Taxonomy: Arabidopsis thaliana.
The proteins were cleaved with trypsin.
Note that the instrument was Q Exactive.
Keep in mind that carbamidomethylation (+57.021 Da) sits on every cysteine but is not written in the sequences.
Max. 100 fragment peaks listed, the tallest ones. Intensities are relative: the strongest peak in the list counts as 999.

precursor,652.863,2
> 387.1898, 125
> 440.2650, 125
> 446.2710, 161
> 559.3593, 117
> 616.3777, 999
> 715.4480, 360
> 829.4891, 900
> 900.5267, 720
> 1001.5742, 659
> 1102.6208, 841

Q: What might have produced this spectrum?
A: TTTTANVGLSLAR (firm, 99%)

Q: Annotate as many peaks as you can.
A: b4-H2O at 387.1898; y4 at 446.2710; y5 at 559.3593; y6 at 616.3777; y7 at 715.4480; y8 at 829.4891; y9 at 900.5267; y10 at 1001.5742; y11 at 1102.6208